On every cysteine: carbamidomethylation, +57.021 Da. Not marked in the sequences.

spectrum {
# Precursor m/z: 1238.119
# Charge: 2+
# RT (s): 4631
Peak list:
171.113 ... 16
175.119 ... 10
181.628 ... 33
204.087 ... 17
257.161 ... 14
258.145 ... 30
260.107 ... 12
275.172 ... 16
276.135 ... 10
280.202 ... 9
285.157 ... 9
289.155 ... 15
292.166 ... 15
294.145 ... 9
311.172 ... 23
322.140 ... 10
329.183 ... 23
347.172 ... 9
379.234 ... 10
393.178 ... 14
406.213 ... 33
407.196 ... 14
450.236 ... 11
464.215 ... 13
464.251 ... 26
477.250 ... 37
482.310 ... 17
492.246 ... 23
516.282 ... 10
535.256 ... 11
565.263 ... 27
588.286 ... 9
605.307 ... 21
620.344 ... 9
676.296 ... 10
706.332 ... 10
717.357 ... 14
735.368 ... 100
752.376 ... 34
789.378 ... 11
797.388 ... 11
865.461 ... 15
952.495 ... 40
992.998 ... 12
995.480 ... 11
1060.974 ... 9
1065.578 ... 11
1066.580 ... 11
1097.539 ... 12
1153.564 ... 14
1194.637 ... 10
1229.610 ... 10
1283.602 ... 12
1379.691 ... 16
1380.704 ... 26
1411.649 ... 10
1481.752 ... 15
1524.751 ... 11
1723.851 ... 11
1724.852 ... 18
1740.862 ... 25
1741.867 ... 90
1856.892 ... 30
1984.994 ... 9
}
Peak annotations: [(275.172, "y2"), (406.213, "y3"), (477.250, "y4"), (605.307, "y5"), (752.376, "y6"), (865.461, "y7"), (952.495, "y8"), (1065.578, "y9"), (1379.691, "y12"), (1740.862, "y15"), (171.113, "b2"), (329.183, "b4"), (492.246, "b5"), (620.344, "b6"), (735.368, "b7"), (995.480, "b9"), (1153.564, "b11"), (1723.851, "b16"), (257.161, "y2-H2O"), (258.145, "y2-NH3"), (588.286, "y5-NH3"), (311.172, "b4-H2O"), (717.357, "b7-H2O"), (464.251, "a5"), (1229.610, "parent-NH3²⁺"), (260.107, "internal MQ"), (276.135, "internal FQ"), (292.166, "internal YK"), (322.140, "internal TGY"), (347.172, "internal FQA"), (407.196, "internal YKD"), (450.236, "internal TGYK"), (464.215, "internal GYKD"), (676.296, "internal PYTGEQ"), (1066.580, "y9 13C"), (1380.704, "y12 13C"), (1724.852, "b16 13C")]
Peptide matches:
1) AVTGYKDPYTGEQISLFQAMQK (confidence 0.99)
Chemical formula: C111H171N27O35S | Monoisotopic mass: 2474.2152 Da | Share of listed intensity explained: 63% | Observed mass: 2474.223 Da

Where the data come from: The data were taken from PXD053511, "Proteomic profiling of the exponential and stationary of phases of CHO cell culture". Sample organism: Cricetulus griseus. Sample details: strain: CHO-K1GS (non-antibody producing); material: cell pellet; medium: CD FortiCHO with 4 mM L-glutamine; treatment: cycloheximide before harvest; dose: 100 µg/ml for 5 min; time: 96 h (exponential phase). Proteolytic enzyme: trypsin. The instrument was Orbitrap Eclipse, and the fragmentation method was HCD.